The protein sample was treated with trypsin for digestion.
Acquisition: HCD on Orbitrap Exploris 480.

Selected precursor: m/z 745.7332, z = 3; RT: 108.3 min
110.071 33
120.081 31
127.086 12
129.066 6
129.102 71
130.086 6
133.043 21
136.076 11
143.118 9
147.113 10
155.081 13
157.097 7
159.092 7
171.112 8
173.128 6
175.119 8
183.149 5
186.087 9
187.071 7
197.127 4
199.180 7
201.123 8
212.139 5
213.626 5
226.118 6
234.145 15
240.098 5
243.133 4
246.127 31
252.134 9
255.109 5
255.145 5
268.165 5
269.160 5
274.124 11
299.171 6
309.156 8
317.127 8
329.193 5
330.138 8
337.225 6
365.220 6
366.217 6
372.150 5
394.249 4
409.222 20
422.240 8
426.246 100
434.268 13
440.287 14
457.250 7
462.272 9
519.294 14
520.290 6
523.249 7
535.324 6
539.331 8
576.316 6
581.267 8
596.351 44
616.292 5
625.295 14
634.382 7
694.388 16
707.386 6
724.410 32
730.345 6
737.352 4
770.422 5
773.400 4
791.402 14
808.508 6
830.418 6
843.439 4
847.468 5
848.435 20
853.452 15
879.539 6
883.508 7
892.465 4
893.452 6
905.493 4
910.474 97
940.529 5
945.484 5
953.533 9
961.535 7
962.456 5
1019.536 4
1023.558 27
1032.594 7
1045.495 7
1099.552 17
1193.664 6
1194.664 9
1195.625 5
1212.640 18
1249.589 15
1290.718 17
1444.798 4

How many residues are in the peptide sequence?
Length: 24 residues.

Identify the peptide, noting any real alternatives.
GSQGPPGPIGPPGLIGEQGIPGPR 99%

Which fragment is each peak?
{"127.086": "int GP-CO", "143.118": "int IG-CO", "155.081": "int GP", "171.112": "int IG", "175.119": "y1", "186.087": "int QG", "187.071": "int GE", "213.626": "y4++", "252.134": "int GPP", "255.109": "b3-H2O", "255.145": "y2-NH3", "268.165": "int GPI", "299.171": "int QGI", "309.156": "int GPPG", "329.193": "y3", "330.138": "b4", "365.220": "int PGPI", "372.150": "int GEQG", "409.222": "y4-NH3", "422.240": "int PGPIG", "426.246": "y4", "462.272": "int PPGPI", "519.294": "int PPGPIG", "535.324": "int PPGLIG", "539.331": "y5", "581.267": "b7", "596.351": "y6", "694.388": "y14++", "707.386": "y7-NH3", "724.410": "y7", "773.400": "b9-H2O", "791.402": "b9", "830.418": "b10-H2O", "847.468": "y18-H2O++", "853.452": "y8", "892.465": "y9-H2O", "893.452": "y9-NH3", "910.474": "y9", "945.484": "b11", "953.533": "y20++", "1023.558": "y10", "1099.552": "b13", "1193.664": "y12", "1212.640": "b14", "1290.718": "y13", "1444.798": "y15"}